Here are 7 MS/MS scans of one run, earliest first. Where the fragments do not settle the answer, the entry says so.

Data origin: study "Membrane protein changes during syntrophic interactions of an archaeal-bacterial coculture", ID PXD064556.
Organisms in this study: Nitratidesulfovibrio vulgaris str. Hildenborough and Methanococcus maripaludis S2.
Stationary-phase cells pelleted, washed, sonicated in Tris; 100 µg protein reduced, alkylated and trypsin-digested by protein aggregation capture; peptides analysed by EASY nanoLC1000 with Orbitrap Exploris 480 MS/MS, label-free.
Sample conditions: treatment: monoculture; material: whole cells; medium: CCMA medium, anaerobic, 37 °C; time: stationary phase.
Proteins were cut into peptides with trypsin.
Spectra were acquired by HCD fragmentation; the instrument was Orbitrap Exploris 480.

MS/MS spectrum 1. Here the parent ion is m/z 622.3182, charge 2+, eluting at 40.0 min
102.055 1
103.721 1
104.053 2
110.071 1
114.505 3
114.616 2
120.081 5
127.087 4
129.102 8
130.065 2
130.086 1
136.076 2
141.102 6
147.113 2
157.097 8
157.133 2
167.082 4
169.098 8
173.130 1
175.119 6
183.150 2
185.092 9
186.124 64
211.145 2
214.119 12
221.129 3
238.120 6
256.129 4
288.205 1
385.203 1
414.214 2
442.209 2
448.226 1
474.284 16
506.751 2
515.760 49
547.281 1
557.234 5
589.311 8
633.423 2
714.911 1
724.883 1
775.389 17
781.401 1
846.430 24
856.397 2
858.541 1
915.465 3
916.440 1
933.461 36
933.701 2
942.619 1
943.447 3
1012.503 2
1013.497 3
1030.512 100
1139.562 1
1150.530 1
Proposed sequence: NVPSAWDWLR (0.99)
PTMs: none | Explained intensity: 82% | Bond coverage: 8 of 9 | Source protein: Tetrahydromethanopterin S-methyltransferase subunit H (mtrH, Q6LWY7) | Residues: 229-238
Peak assignments: 157.097 (internal PS-CO); 167.082 (internal PS-H2O); 175.119 (y(1)); 185.092 (internal PS); 186.124 (a(2)); 214.119 (b(2)); 238.120 (internal PSA-H2O); 256.129 (internal PSA); 288.205 (y(2)); 442.209 (internal PSAW); 474.284 (y(3)); 506.751 (y(8)-H2O(2+)); 515.760 (y(8)(2+)); 557.234 (internal PSAWD); 589.311 (y(4)); 775.389 (y(5)); 846.430 (y(6)); 916.440 (y(7)-NH3); 933.461 (y(7)); 1012.503 (y(8)-H2O); 1013.497 (y(8)-H2O+i); 1030.512 (y(8))

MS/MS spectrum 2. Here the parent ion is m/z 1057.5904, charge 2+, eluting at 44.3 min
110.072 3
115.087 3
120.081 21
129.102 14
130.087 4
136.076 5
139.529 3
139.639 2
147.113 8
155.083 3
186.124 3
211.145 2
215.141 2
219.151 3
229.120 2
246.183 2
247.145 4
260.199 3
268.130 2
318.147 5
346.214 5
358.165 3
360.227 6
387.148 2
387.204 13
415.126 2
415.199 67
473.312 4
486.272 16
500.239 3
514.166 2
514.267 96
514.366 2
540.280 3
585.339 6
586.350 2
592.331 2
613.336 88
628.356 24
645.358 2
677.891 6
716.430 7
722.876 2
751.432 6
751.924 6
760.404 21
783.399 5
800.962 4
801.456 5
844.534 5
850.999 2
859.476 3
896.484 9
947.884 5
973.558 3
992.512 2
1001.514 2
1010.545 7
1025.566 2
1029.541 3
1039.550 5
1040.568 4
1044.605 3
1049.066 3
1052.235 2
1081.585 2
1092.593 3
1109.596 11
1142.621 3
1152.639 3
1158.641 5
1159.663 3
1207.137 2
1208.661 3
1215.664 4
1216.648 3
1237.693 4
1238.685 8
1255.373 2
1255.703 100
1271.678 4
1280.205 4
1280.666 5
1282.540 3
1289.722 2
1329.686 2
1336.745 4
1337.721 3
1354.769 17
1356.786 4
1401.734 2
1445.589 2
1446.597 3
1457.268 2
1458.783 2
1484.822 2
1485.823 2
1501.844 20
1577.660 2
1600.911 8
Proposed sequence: ID[Dehydrated]GFVVFVPNAEKGSVINVK (0.75)
Peak assignments: 120.081 (Imm-F); 129.102 (y(1)-H2O); 130.087 (y(1)-NH3); 147.113 (y(1)); 186.124 (internal KG); 219.151 (internal FV-CO); 246.183 (y(2)); 247.145 (internal FV); 268.130 (b(3)); 346.214 (internal FVV); 360.227 (y(3)); 387.204 (a(4)); 415.199 (b(4)); 473.312 (y(4)); 486.272 (a(5)); 514.267 (b(5)); 540.280 (internal PNAEK); 585.339 (a(6)); 613.336 (b(6)); 628.356 (y(12)(2+)); 677.891 (y(13)(2+)); 716.430 (y(7)); 751.432 (y(14)(2+)); 760.404 (b(7)); 800.962 (y(15)(2+)); 844.534 (y(8)); 859.476 (b(8)); 973.558 (y(9)); 1044.605 (y(10)); 1049.066 (precursor-NH3(2+)); 1158.641 (y(11)); 1237.693 (y(12)-H2O); 1238.685 (y(12)-NH3); 1255.703 (y(12)); 1336.745 (y(13)-H2O); 1354.769 (y(13)); 1484.822 (y(14)-NH3); 1485.823 (y(14)-NH3+i); 1501.844 (y(14)); 1600.911 (y(15))

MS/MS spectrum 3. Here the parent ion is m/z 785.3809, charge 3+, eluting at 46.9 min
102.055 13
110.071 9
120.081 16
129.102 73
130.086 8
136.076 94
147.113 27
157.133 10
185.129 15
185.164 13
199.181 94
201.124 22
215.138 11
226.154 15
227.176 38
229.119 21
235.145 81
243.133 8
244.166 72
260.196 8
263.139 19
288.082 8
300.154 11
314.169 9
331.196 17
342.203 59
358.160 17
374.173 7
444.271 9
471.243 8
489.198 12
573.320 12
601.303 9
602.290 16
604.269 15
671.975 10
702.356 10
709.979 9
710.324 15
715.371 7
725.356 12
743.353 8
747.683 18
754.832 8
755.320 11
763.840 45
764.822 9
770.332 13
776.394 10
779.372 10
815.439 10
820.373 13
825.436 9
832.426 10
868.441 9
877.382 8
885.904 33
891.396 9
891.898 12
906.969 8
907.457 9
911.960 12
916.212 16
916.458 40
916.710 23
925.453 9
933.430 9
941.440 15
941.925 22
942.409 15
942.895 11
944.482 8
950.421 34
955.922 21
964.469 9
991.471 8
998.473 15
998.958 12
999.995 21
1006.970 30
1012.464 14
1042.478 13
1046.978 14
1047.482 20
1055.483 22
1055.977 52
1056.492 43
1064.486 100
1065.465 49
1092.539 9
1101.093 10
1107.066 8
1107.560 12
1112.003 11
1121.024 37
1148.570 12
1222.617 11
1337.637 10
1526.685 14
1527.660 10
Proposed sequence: ILDIEMIPENGFELEELSPK and a calcium ion in place of two protons (+37.947 Da), position not fixed by the fragments (0.90)
Source protein: S-adenosylmethionine synthase (mat, P0CW63) | Residues: 359-378
Peak assignments: 102.055 (Imm-E); 120.081 (Imm-F); 129.102 (y(1)-H2O); 130.086 (y(1)-NH3); 147.113 (y(1)); 199.181 (a(2)); 201.124 (internal LS); 215.138 (internal IE-CO); 226.154 (y(2)-H2O); 227.176 (b(2)); 229.119 (internal LD); 243.133 (internal IE); 244.166 (y(2)); 314.169 (y(3)-NH3); 331.196 (y(3)); 342.203 (b(3)); 358.160 (internal DIE); 374.173 (internal IEM); 471.243 (internal LDIE); 573.320 (y(5)); 702.356 (y(6)); 715.371 (b(6)); 747.683 (y(19)(3+)); 754.832 (y(13)-H2O(2+)); 755.320 (y(13)-NH3(2+)); 763.840 (y(13)(2+)); 779.372 (precursor-H2O(3+)); 815.439 (y(7)); 820.373 (y(14)(2+)); 877.382 (y(15)-NH3(2+)); 885.904 (y(15)(2+)); 941.925 (y(16)-NH3(2+)); 944.482 (y(8)); 950.421 (y(16)(2+)); 1006.970 (y(17)(2+)); 1055.483 (y(18)-H2O(2+)); 1055.977 (y(18)-NH3(2+)); 1064.486 (y(18)(2+)); 1112.003 (y(19)-H2O(2+)); 1121.024 (y(19)(2+)); 1148.570 (y(10)); 1526.685 (y(13))

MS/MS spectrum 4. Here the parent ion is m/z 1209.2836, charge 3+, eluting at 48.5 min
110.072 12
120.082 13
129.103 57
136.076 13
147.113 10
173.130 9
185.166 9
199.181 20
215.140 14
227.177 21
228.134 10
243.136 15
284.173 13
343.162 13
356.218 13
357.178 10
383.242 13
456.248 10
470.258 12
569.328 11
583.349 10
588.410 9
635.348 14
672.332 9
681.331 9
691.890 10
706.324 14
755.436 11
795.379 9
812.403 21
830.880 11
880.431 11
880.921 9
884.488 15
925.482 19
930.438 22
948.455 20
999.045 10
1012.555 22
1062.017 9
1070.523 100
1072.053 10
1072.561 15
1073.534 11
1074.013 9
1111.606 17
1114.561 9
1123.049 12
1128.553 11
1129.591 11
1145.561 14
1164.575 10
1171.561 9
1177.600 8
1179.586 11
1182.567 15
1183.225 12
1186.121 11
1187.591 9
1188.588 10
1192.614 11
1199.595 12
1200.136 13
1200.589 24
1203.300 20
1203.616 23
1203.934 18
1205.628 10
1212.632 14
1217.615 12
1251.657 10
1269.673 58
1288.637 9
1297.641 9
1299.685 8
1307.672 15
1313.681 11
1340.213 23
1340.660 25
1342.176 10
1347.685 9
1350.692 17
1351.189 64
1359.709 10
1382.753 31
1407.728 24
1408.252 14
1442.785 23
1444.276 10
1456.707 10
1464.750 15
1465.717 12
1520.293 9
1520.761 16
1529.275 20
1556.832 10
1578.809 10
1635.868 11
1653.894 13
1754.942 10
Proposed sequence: ILENVENISNENLFAYDMN[Deamidated]ENEKTIVKLLSK (0.35); or ILENVENISNENLFAYDMNEN[Deamidated]EKTIVKLLSK (0.35); or ILENVENISNEN[Deamidated]LFAYDMNENEKTIVKLLSK (0.10)
Peak assignments (best match): 120.082 (Imm-F); 129.103 (y(1)-H2O); 136.076 (Imm-Y); 147.113 (y(1)); 199.181 (a(2)); 227.177 (b(2)); 343.162 (internal ENV); 356.218 (b(3)); 357.178 (internal LEN); 456.248 (internal LENV); 470.258 (b(4)); 569.328 (b(5)); 588.410 (y(5)); 795.379 (b(7)-NH3); 812.403 (b(7)); 925.482 (b(8)); 1012.555 (b(9)); 1072.561 (y(18)(2+)); 1177.600 (y(20)-NH3(2+)); 1186.121 (y(20)(2+)); 1203.300 (precursor-H2O(3+)); 1203.616 (precursor-NH3(3+)); 1307.672 (y(22)(2+)); 1342.176 (y(23)-H2O(2+)); 1351.189 (y(23)(2+)); 1407.728 (y(24)(2+)); 1464.750 (y(25)(2+)); 1465.717 (b(13)-NH3); 1520.761 (y(26)-NH3(2+)); 1529.275 (y(26)(2+)); 1578.809 (y(27)(2+))

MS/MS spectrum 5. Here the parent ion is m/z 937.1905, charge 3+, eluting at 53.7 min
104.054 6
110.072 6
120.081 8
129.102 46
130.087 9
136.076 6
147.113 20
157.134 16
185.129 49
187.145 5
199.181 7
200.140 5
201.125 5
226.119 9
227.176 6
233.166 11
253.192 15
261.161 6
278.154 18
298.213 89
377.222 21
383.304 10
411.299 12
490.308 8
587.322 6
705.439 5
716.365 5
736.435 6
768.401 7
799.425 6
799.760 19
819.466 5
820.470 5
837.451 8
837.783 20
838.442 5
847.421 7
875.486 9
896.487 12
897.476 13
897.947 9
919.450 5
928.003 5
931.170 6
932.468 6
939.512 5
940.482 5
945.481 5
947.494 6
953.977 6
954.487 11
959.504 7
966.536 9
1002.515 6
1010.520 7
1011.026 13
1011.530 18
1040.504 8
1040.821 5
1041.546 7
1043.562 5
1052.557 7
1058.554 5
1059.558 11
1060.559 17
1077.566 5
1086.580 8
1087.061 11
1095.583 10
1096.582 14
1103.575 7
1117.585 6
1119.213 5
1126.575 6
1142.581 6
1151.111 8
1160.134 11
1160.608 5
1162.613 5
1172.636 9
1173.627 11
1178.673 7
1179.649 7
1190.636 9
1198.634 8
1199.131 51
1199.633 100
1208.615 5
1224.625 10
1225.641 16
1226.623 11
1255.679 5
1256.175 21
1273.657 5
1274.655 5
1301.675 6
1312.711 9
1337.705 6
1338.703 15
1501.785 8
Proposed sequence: LAILPQGKDLEKYLEEFDTLIVMK via the M+3 peak (0.95)
PTMs: none | Explained intensity: 49% | Bond coverage: 13 of 23 | Source protein: Precorrin-2 C-20 methyltransferase (cbiL, Q6M0F2) | Residues: 146-169
Peak assignments: 104.054 (Imm-M); 120.081 (Imm-F); 129.102 (y(1)-H2O); 130.087 (y(1)-NH3); 136.076 (Imm-Y); 147.113 (y(1)); 157.134 (a(2)); 185.129 (b(2)); 278.154 (y(2)); 298.213 (b(3)); 377.222 (y(3)); 383.304 (a(4)); 411.299 (b(4)); 490.308 (y(4)); 819.466 (y(7)); 820.470 (y(7)+i); 966.536 (y(8)); 1077.566 (y(9)-H2O); 1095.583 (y(9)); 1096.582 (y(9)+i); 1178.673 (b(11)); 1198.634 (y(20)(2+)); 1199.131 (y(20)(2+)+i); 1199.633 (y(20)(2+)+2i); 1224.625 (y(10)); 1337.705 (y(11)); 1338.703 (y(11)+i)

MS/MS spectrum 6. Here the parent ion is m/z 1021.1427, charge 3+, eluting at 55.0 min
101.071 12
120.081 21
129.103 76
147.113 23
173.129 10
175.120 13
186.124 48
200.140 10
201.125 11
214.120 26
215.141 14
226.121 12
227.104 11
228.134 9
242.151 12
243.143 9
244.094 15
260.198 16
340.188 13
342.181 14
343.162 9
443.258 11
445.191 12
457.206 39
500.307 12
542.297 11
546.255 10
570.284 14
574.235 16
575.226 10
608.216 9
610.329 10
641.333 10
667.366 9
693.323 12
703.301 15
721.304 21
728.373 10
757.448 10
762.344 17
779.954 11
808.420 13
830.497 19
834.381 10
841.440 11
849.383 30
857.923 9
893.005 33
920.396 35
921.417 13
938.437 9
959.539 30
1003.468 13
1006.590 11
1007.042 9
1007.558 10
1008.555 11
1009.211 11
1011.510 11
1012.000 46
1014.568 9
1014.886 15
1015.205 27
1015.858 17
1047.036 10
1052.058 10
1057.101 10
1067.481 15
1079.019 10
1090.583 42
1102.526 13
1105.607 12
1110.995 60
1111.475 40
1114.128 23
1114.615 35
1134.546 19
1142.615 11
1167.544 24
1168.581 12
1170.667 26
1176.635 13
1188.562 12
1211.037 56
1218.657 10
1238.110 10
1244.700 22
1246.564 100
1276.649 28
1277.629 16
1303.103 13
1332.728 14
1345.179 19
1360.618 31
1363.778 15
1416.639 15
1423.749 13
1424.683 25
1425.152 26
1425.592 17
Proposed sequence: NVQDIASISEEFAATAEELTASSEEQNR with a sodium ion in place of a proton (+21.982 Da) (unlocalised) (0.90)
Source protein: Methyl-accepting chemotaxis protein (MMP0413, Q6M058) | Residues: 675-702
Peak assignments: 101.071 (Imm-Q); 120.081 (Imm-F); 175.120 (y(1)); 186.124 (a(2)); 214.120 (b(2)); 342.181 (b(3)); 343.162 (internal VQD); 457.206 (b(4)); 542.297 (a(5)); 546.255 (y(4)); 570.284 (b(5)); 641.333 (b(6)); 728.373 (b(7)); 762.344 (y(6)); 841.440 (b(8)); 849.383 (y(7)); 920.396 (y(8)); 938.437 (y(17)(2+)); 1003.468 (y(9)-H2O); 1067.481 (y(19)(2+)); 1110.995 (y(20)(2+)); 1134.546 (y(10)); 1167.544 (y(21)(2+)); 1211.037 (y(22)(2+)); 1246.564 (y(23)(2+)); 1303.103 (y(24)(2+)); 1360.618 (y(25)(2+))

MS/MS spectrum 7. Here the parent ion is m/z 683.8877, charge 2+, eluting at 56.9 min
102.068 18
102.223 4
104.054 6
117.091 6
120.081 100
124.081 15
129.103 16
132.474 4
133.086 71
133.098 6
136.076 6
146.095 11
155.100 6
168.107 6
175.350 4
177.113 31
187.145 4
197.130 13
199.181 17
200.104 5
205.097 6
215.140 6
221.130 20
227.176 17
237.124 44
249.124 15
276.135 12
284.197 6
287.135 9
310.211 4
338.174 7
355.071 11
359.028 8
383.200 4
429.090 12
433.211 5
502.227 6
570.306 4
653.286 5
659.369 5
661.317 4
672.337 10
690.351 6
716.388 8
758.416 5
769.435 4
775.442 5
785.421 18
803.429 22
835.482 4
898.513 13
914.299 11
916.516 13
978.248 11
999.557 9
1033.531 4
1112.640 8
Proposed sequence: ILGLDFGSILTFA (0.99)
PTMs: none | Explained intensity: 40% | Bond coverage: 8 of 12 | Source protein: 3-dehydroquinate dehydratase (aroD, Q6LXF7) | Residues: 181-193
Peak assignments: 120.081 (Imm-F); 199.181 (a(2)); 227.176 (b(2)); 237.124 (y(2)); 284.197 (b(3)); 338.174 (y(3)); 433.211 (internal GLDF); 659.369 (b(6)); 716.388 (b(7)); 785.421 (b(8)-H2O); 803.429 (b(8)); 898.513 (b(9)-H2O); 916.516 (b(9)); 1112.640 (b(11)-H2O)